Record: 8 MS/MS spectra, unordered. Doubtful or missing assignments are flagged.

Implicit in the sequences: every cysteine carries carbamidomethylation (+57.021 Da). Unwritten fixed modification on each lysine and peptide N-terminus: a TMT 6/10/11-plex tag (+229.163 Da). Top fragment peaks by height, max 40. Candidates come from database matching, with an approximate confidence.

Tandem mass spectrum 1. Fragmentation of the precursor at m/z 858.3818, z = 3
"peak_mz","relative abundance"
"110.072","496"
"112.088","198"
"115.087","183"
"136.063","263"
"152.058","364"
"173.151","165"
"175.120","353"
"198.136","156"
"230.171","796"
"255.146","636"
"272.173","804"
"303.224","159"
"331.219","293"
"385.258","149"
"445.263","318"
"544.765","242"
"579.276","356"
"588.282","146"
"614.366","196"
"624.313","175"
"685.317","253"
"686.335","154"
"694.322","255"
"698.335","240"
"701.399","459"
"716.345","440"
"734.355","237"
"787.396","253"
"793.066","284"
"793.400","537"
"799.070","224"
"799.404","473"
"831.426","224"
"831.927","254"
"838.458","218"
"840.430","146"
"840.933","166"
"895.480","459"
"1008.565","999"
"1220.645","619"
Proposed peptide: no confident match

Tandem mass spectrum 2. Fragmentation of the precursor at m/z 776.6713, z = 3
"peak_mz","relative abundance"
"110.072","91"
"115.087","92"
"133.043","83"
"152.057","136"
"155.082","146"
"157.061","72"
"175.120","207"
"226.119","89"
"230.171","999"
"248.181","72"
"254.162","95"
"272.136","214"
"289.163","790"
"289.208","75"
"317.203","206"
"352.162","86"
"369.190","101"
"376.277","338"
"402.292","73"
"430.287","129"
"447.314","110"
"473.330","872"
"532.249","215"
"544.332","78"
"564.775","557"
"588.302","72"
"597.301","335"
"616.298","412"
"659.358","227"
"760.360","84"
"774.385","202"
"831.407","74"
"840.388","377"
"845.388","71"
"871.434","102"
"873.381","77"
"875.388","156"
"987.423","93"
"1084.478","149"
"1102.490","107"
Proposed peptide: SINDDGS[Phospho]SDPRDIDQDNR [55%]; SINDDGSS[Phospho]DPRDIDQDNR [40%]
Assignments, taking the likeliest candidate: 175.120: y1, 230.171: intact tag, 254.162: internal PR, 272.136: y2-17, 289.163: y2, 289.208: a1, 317.203: b1, 369.190: internal DPR, 402.292: a2, 430.287: b2, 532.249: y4, 544.332: b3, 564.775: y9^2+, 597.301: internal PRDID, 659.358: b4, 760.360: y6, 774.385: b5, 831.407: b6, 875.388: y7, 1102.490: b9-98

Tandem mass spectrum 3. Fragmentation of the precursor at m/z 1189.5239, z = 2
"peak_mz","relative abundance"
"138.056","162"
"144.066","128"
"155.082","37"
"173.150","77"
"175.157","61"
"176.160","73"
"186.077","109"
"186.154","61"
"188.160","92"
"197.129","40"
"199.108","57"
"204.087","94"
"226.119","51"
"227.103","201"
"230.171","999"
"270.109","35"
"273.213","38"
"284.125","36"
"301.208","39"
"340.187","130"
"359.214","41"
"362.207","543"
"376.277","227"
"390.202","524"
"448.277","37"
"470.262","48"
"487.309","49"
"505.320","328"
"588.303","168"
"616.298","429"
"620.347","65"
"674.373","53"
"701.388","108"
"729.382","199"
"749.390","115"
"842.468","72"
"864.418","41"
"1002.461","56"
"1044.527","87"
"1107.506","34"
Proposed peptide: CPEILSDESSS[Phospho]DEDEK [35%]; CPEILSDES[Phospho]SSDEDEK [35%]; CPEILSDESS[Phospho]SDEDEK [25%]
Assignments, taking the likeliest candidate: 199.108: internal PE-28, 227.103: internal PE, 230.171: intact tag, 340.187: internal PEI, 362.207: a1, 376.277: y1, 390.202: b1, 487.309: y2-18, 505.320: y2, 588.303: a3, 616.298: b3, 620.347: y3, 701.388: a4, 729.382: b4, 749.390: y4, 842.468: b5, 864.418: y5, 1044.527: b7, 1107.506: y8-98

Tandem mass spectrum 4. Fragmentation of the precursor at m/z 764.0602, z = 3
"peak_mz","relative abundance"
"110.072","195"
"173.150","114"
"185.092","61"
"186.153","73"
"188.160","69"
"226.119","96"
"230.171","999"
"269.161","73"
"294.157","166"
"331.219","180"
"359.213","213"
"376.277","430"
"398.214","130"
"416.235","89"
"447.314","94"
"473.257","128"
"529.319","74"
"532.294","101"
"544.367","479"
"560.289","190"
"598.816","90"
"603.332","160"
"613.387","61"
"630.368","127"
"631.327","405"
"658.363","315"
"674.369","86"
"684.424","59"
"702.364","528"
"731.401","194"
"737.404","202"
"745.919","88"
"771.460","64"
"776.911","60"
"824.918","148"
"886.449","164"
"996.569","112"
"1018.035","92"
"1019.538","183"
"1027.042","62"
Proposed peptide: ENSAAPSPGRPQSAS[Phospho]PAK [95%]
Assignments: 185.092: internal PS, 226.119: internal PQ, 230.171: intact tag, 331.219: a1, 359.213: b1, 376.277: y1, 398.214: internal SPGR, 447.314: y2, 473.257: b2, 532.294: a3, 544.367: y3, 560.289: b3, 598.816: b10^2+, 603.332: a4, 613.387: y4-98, 631.327: b4, 674.369: a5, 684.424: y5-98, 702.364: b5, 731.401: p-98^3+, 745.919: y13-98^2+, 771.460: y6-98, 824.918: b15-98^2+, 886.449: b7, 996.569: y8-98

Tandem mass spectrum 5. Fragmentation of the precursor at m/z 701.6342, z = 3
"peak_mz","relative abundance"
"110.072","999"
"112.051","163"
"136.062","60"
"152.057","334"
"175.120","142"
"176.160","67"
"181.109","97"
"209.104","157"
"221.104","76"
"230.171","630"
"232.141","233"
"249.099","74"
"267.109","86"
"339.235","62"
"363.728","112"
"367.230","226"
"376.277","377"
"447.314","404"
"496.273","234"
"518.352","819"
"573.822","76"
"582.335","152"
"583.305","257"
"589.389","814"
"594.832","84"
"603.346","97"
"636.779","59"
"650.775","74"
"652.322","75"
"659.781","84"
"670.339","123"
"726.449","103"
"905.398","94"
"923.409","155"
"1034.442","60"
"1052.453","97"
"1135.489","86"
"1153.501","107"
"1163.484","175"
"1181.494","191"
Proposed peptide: HESSS[Phospho]S[Phospho]DEEHAAAK [80%]; HESS[Phospho]SS[Phospho]DEEHAAAK [10%]; HESS[Phospho]S[Phospho]SDEEHAAAK [5%]
Assignments, taking the likeliest candidate: 110.072: imm. H, 181.109: internal HA-28, 209.104: internal HA, 230.171: intact tag, 249.099: internal EH-18, 267.109: internal EH, 339.235: a1, 363.728: y5^2+, 367.230: b1, 376.277: y1, 447.314: y2, 496.273: b2, 518.352: y3, 583.305: b3, 589.389: y4, 652.322: b4-18, 670.339: b4, 726.449: y5

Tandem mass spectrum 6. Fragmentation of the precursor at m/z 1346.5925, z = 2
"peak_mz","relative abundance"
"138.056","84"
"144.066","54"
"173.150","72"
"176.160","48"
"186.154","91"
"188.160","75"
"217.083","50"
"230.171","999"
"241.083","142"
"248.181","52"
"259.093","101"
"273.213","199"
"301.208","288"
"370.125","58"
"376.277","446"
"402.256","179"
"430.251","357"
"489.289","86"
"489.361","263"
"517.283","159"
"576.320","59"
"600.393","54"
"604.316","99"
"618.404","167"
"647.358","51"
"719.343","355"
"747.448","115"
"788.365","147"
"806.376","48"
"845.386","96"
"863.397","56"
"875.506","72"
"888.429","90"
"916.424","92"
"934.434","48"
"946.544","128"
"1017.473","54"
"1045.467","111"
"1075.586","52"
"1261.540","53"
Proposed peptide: AESSDSGAES[Phospho]EEEEAQEELK [95%]
Assignments: 217.083: internal ES, 230.171: intact tag, 241.083: internal EE-18, 259.093: internal EE, 273.213: a1, 301.208: b1, 376.277: y1, 402.256: a2, 430.251: b2, 489.289: a3, 489.361: y2, 517.283: b3, 576.320: a4, 600.393: y3-18, 604.316: b4, 618.404: y3, 719.343: b5, 747.448: y4, 788.365: b6-18, 806.376: b6, 845.386: b7-18, 863.397: b7, 875.506: y5, 916.424: b8-18, 934.434: b8, 946.544: y6, 1045.467: b9-18, 1075.586: y7, 1261.540: b11-98

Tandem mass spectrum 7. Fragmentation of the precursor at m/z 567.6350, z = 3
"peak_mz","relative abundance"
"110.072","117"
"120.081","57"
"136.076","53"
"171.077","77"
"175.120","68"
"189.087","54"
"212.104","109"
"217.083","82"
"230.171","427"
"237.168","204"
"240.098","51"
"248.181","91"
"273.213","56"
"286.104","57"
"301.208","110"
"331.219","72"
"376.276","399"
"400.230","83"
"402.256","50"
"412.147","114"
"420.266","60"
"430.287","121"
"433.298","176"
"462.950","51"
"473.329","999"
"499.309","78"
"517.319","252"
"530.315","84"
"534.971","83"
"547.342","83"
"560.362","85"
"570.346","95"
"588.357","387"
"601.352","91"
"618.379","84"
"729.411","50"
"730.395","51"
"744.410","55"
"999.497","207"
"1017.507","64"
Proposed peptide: TVSASS[Phospho]TGDLPK [60%]; TVSAS[Phospho]STGDLPK [20%]; TVSASST[Phospho]GDLPK [15%]
Assignments, taking the likeliest candidate: 230.171: intact tag, 237.168: y2^2+, 331.219: b1, 376.276: y1, 430.287: b2, 473.329: y2, 499.309: b3-18, 517.319: b3, 534.971: p-98^3+, 560.362: a4, 570.346: b4-18, 588.357: b4, 744.410: b6-98, 1017.507: b9-98

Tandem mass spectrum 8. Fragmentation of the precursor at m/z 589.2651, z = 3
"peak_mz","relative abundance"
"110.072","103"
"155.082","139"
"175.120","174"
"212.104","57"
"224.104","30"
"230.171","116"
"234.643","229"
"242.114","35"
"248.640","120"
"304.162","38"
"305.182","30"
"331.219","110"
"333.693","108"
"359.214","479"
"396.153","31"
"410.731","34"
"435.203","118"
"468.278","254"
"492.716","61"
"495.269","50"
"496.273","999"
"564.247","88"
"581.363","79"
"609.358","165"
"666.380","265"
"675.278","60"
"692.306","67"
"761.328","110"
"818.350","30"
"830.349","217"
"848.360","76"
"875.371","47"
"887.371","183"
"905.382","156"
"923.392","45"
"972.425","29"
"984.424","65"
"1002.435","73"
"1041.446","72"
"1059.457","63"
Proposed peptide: EHLGPGSS[Phospho]QEMER [85%]; EHLGPGS[Phospho]SQEMER [10%]
Assignments, taking the likeliest candidate: 110.072: imm. H, 155.082: internal GP, 175.120: y1, 212.104: internal GPG, 224.104: internal PGS-18, 230.171: intact tag, 242.114: internal PGS, 248.640: b2^2+, 304.162: y2, 305.182: b3^2+, 331.219: a1, 333.693: b4^2+, 359.214: b1, 410.731: b6^2+, 435.203: y3, 468.278: a2, 496.273: b2, 564.247: y4, 581.363: a3, 609.358: b3, 666.380: b4, 675.278: y5-17, 692.306: y5, 761.328: y6-98, 848.360: y7-98, 905.382: y8-98, 1002.435: y9-98, 1059.457: y10-98

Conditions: This one is from Mus musculus.